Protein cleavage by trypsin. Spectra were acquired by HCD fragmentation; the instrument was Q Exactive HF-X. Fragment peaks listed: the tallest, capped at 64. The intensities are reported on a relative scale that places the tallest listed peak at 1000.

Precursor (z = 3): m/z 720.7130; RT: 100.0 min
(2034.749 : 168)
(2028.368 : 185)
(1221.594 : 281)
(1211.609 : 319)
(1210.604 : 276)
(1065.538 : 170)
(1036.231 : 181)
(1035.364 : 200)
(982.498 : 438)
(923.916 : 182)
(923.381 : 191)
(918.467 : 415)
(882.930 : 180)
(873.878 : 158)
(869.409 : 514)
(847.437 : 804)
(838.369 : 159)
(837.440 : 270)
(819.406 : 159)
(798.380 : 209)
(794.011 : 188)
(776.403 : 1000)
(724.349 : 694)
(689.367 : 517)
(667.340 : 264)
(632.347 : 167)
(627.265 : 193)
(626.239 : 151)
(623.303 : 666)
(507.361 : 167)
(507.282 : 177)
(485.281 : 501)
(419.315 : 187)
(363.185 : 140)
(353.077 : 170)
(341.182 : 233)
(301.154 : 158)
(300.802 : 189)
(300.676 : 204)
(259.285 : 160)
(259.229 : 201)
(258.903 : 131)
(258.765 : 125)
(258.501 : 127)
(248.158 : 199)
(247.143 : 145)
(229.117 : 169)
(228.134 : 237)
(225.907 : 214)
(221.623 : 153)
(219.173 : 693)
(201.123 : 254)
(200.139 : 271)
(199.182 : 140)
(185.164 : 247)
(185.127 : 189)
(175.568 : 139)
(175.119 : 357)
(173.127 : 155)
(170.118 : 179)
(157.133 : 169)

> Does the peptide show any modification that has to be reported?
None.

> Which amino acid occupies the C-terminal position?
Lysine, symbol K.

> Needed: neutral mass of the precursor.
That works out to 2159.117 Da: (m/z − 1.00728) × 3.

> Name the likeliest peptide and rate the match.
1. KEVYFMAIIDILTPYDTK | confident

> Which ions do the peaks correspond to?
y2 = 248.158, y3 = 363.185, y5 = 623.303, b5 = 667.340, y6 = 724.349, b6 = 798.380, y7-H2O = 819.406, y7 = 837.440, b7 = 869.409, b8 = 982.498, y9 = 1065.538, b10 = 1210.604, b10 isotope = 1211.609

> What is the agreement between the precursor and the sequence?
Calculated m/z 720.7148 implies an error of -2.4 ppm.

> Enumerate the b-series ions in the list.
b5, b6, b7, b8 and b10.

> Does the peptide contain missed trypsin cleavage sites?
1: after K1.

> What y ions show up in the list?
y2, y3, y5, y6, y7 and y9.